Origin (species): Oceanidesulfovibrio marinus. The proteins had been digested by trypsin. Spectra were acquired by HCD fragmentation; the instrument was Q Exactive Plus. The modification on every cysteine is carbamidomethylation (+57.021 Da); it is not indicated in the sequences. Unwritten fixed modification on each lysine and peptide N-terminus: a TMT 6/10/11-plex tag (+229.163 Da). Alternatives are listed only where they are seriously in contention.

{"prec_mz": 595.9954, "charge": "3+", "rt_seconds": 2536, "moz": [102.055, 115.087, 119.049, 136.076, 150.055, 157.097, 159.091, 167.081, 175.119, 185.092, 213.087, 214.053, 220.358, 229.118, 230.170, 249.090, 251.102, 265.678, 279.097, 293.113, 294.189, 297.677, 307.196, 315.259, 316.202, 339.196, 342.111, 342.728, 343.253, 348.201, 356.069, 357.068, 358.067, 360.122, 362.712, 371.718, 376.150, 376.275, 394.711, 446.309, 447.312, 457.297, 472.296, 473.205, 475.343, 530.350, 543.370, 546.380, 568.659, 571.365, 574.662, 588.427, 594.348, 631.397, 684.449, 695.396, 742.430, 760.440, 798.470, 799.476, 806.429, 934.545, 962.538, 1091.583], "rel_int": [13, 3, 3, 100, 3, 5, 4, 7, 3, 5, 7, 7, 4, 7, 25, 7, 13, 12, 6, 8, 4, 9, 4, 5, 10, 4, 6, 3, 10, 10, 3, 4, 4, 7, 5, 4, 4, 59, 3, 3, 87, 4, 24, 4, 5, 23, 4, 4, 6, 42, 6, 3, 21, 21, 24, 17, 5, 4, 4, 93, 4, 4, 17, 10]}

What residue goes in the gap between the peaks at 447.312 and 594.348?
The residue matching the gap of 147.036 is methionine (M) with oxidation, residue mass 147.035.

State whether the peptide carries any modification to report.
Yes, the peptide carries oxidation on M9.

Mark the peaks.
mz,ion
376.275,y1
447.312,y2
594.348,y3
297.677,y3(2+)
695.396,y4
348.201,y4(2+)
343.253,b1
472.296,b2
571.365,b3
684.449,b4
799.476,b5
962.538,b6
1091.583,b7
530.350,y3-64
265.678,y3-64(2+)
631.397,y4-64
316.202,y4-64(2+)
339.196,y4-18(2+)
760.440,y5-64
806.429,y5-18
315.259,a1
543.370,a3
934.545,a6
574.662,precursor-64(3+)
229.118,EV internal
249.090,TM(ox) internal
251.102,DY-28 internal
279.097,DY internal
293.113,YE internal
102.055,imm. E
136.076,imm. Y
230.170,tag ion

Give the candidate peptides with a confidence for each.
IEVIDYETM(ox)AK 0.99

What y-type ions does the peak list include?
y1, y2, y3 and y4.

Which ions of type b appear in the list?
b1, b2, b3, b4, b5, b6 and b7.

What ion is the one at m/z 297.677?
The peak at m/z 297.677 is the ion y3(2+), which here means the last 3 residues (MAK), charge 2+.